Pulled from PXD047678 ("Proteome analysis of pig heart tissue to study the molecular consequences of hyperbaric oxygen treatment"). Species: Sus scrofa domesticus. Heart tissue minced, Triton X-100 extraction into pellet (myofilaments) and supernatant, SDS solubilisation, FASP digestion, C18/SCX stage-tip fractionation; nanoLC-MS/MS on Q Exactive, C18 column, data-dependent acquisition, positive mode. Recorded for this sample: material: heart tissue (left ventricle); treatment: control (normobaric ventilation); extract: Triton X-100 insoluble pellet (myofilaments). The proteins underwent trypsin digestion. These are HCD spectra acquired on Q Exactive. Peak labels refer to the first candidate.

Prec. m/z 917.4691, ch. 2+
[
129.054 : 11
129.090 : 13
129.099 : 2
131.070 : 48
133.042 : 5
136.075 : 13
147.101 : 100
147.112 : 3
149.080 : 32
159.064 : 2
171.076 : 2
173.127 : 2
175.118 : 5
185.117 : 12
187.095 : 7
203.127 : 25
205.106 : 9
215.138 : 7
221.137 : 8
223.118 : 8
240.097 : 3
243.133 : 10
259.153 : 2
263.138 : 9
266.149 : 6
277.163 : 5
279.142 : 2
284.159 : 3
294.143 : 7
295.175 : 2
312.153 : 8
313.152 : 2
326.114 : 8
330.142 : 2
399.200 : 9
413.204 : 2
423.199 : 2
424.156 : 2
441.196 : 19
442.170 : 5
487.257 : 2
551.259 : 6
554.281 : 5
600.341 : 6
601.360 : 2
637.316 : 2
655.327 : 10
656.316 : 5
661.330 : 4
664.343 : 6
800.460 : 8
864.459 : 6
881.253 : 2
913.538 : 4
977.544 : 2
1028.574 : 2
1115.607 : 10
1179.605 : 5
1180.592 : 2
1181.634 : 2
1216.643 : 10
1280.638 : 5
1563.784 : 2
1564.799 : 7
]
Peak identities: 171.08 -> a2 | 175.12 -> y1 | 284.16 -> a3 | 294.14 -> b3-H2O | 312.15 -> b3 | 413.20 -> a4 | 423.20 -> y3 | 441.20 -> b4 | 487.26 -> y4-CH4SO | 551.26 -> y4 | 554.28 -> b5 | 600.34 -> y5-CH4SO | 637.32 -> b6-H2O | 655.33 -> b6 | 664.34 -> y5 | 800.46 -> y7-CH4SO | 864.46 -> y7 | 913.54 -> y8-CH4SO | 977.54 -> y8 | 1028.57 -> y9-CH4SO | 1115.61 -> y10-CH4SO | 1179.61 -> y10 | 1216.64 -> y11-CH4SO | 1280.64 -> y11
Proposed sequence: (pyro)-QSLELTSDLSILQM(ox)TR
Chance of being right: 0.99
Alternative assignments: n/a
Molecular formula: C77H132N20O29S
Calculated monoisotopic mass: 1832.9190 Da
Precursor error: +2.5 ppm
Order not shown by the fragments: Q1-L3, S7-D8, S10-I11, M14-T15